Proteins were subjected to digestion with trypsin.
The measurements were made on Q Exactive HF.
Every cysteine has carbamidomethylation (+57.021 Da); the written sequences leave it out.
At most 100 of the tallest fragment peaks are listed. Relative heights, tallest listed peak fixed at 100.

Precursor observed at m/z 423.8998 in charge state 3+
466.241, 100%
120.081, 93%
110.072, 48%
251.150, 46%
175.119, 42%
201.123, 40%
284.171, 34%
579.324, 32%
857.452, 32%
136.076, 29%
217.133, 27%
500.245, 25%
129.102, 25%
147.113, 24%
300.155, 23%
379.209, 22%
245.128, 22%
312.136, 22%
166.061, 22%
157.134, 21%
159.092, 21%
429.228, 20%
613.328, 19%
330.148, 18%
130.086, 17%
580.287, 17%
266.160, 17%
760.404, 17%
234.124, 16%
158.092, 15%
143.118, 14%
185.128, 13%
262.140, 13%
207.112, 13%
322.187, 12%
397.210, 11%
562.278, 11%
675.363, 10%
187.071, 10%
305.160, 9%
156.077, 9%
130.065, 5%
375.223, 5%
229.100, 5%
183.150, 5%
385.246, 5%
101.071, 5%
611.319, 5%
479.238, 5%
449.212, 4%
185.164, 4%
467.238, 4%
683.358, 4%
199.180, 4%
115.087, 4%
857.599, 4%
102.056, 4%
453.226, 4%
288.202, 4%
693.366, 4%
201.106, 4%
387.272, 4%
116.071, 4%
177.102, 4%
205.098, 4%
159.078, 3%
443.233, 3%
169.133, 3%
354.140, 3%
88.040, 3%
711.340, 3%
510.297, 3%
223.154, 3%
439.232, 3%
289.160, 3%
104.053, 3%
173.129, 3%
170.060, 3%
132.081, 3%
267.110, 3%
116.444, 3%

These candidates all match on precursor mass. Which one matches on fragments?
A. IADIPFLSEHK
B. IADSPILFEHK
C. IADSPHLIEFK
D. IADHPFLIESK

The answer is A, IADIPFLSEHK. How many b and y ions does each candidate match? 11 for A, 5 for B, 3 for C and 3 for D.

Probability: 99%
Peak annotations: imm. D = 88.040, imm. E = 102.056, imm. H = 110.072, imm. F = 120.081, y1-H2O = 129.102, y1-NH3 = 130.086, y1 = 147.113, a2 = 157.134, b2 = 185.128, y3^2 = 207.112, y2-H2O = 266.160, y2 = 284.171, b3 = 300.155, internal-SEH = 354.140, internal-ADIP = 397.210, y7^2 = 429.228, y4 = 500.245, b5 = 510.297, y5 = 613.328, y6 = 760.404, y7 = 857.452